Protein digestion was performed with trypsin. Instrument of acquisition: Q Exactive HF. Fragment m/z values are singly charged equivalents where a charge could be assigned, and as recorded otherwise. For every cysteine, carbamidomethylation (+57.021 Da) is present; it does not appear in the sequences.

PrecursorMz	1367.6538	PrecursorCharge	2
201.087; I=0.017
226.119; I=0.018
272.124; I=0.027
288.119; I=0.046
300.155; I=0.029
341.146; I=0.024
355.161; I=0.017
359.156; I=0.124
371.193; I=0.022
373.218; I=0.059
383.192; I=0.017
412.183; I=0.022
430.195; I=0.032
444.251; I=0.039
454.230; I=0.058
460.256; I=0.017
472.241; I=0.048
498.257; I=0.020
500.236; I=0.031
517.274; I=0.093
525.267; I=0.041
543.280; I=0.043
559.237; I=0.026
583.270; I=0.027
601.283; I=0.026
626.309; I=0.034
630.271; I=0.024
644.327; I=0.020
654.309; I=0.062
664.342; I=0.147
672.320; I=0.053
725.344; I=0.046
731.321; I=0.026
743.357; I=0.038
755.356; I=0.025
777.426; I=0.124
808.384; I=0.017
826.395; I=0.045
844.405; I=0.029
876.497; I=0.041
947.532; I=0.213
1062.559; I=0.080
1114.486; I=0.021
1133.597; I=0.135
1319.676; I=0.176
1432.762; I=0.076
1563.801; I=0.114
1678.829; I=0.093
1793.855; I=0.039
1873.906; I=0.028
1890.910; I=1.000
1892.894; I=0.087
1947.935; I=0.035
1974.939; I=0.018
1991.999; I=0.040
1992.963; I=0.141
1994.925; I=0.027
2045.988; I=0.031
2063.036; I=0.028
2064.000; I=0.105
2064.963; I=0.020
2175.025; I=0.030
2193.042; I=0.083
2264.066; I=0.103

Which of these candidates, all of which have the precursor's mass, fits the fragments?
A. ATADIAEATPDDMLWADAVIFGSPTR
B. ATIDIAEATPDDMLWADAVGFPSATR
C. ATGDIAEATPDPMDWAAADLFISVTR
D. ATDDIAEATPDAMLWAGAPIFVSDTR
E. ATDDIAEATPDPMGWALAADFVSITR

A, ATADIAEATPDDMLWADAVIFGSPTR. b and y ions with a match: 21 for A, 0 for B, 0 for C, 7 for D and 2 for E.

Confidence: 0.99
Ion assignments: 373.218 = y3, 460.256 = y4, 517.274 = y5, 664.342 = y6, 777.426 = y7, 876.497 = y8, 947.532 = y9, 1062.559 = y10, 1133.597 = y11, 1319.676 = y12, 1432.762 = y13, 1563.801 = y14, 1678.829 = y15, 1793.855 = y16, 1890.910 = y17, 359.156 = b4, 472.241 = b5, 543.280 = b6, 672.320 = b7, 743.357 = b8, 844.405 = b9, 1974.939 = y18-NH3, 2175.025 = y20-NH3, 226.119 = b3-H2O, 341.146 = b4-H2O, 454.230 = b5-H2O, 525.267 = b6-H2O, 654.309 = b7-H2O, 725.344 = b8-H2O, 826.395 = b9-H2O, 644.327 = a7, 201.087 = internal AE, 272.124 = internal AEA, 288.119 = internal TAD, 300.155 = internal ADI, 371.193 = internal ADIA